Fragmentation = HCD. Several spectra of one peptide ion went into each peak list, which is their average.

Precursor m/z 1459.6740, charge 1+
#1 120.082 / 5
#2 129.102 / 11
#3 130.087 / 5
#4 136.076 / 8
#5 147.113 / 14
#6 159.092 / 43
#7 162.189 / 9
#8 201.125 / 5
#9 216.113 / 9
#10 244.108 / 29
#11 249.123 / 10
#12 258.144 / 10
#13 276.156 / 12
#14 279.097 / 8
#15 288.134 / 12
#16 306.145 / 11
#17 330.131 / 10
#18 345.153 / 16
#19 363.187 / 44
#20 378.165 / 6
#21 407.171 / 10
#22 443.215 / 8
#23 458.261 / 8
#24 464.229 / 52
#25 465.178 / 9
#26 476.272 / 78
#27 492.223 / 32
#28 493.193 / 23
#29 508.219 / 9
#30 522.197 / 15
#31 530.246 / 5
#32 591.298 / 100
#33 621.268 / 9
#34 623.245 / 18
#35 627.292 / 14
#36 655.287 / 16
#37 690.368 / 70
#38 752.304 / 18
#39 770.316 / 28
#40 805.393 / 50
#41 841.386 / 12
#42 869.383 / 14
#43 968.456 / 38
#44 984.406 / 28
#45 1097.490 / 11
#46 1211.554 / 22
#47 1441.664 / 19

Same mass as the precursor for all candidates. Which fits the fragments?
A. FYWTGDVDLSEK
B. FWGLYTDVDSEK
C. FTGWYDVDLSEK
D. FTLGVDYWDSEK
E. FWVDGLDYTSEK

C fits best.

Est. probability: 0.99
Peaks accounted for:
ion	m/z
y1+	147.113
y2+	276.156
y3+	363.187
y4+	476.272
y5+	591.298
y6+	690.368
y7+	805.393
y8+	968.456
y10+	1211.554
b2+	249.123
b3+	306.145
b4+	492.223
b5+	655.287
b6+	770.316
b7+	869.383
b8+	984.406
b9+	1097.490
y1-H2O+	129.102
y2-H2O+	258.144
y4-H2O+	458.261
b6-H2O+	752.304
a4+	464.229
a5+	627.292
a7+	841.386
precursor-H2O+	1441.664
internal LS	201.125
internal GW-CO	216.113
internal GW	244.108
internal YD	279.097
internal DVD	330.131
internal TGW	345.153
internal YDV	378.165
internal GWY	407.171
internal DVDL	443.215
internal WYD	465.178
internal YDVD	493.193
internal TGWY	508.219
internal GWYD	522.197
immonium F	120.082
immonium Y	136.076
immonium W	159.092